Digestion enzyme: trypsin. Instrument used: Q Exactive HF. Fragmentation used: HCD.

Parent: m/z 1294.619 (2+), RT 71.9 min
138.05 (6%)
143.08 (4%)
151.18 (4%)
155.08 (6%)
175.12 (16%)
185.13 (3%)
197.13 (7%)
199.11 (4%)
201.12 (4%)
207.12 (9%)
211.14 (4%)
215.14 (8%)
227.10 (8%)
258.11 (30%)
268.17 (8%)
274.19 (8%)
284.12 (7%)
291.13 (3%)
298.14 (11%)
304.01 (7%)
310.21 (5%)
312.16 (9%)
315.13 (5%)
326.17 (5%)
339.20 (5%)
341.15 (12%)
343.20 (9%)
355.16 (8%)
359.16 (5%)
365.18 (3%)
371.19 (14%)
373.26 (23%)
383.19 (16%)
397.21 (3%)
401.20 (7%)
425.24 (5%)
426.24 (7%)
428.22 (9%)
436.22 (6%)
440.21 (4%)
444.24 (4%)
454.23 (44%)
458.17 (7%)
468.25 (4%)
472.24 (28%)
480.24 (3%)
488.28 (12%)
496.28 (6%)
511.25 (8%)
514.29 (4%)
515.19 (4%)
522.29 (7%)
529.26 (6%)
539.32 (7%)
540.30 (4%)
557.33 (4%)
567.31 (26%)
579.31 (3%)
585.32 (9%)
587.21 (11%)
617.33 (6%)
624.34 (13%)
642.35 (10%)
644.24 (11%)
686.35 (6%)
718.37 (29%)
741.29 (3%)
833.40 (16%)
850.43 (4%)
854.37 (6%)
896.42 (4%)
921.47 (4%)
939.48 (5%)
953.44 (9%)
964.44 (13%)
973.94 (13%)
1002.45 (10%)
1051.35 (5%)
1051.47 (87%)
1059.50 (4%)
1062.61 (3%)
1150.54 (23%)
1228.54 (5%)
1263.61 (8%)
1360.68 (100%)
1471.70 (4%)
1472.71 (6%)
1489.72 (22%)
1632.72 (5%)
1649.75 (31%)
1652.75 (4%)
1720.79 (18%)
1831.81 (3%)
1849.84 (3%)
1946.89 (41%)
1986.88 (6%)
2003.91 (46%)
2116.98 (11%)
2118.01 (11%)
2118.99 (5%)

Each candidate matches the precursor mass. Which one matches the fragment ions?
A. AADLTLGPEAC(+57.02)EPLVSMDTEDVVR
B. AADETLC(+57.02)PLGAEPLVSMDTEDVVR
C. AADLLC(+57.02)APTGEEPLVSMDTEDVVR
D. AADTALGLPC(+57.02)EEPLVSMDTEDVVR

Option: A; peptide: AADLTLGPEAC(+57.02)EPLVSMDTEDVVR. Per candidate, the matched b and y ions number 29 for A, 16 for B, 17 for C and 17 for D.

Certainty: 0.99
Assigned peaks: 1360.68 is y12, 1051.47 is y9, 2003.91 is y18, 454.23 is b5-H2O, 1946.89 is y17, 1649.75 is y14, 258.11 is b3, 718.37 is y6, 472.24 is b5, 567.31 is b6-H2O, 373.26 is y3, 1150.54 is y10, 1489.72 is y13, 1720.79 is y15, 833.40 is y7, 175.12 is y1, 371.19 is b4, 624.34 is b7-H2O, 964.44 is y8, 973.94 is y17(2+), 488.28 is y4, 2116.98 is y19, 298.14 is int(PEA), 587.21 is int(PEAC(+57.02)E), 642.35 is b7, 1002.45 is y18(2+), 343.20 is a4, 585.32 is b6, 268.17 is int(LGP), 1263.61 is y11, 274.19 is y2, 227.10 is int(PE), 215.14 is int(LT), 355.16 is int(GPEA), 458.17 is int(PEAC(+57.02)), 284.12 is int(GPE), 197.13 is int(LT-H2O), 401.20 is int(ADLT), 617.33 is y5, 155.08 is int(GP), 1986.88 is y18-NH3, 1472.71 is y13-NH3, 1632.72 is y14-NH3, 310.21 is int(PLV), 1228.54 is b12, 939.48 is b10, 557.33 is a6, 199.11 is int(PE-CO), 1471.70 is y13-H2O, 444.24 is a5, 211.14 is int(PL), 143.08 is b2, 850.43 is b9-H2O, 921.47 is b10-H2O, 397.21 is int(LGPE), 1849.84 is y16, 1831.81 is y16-H2O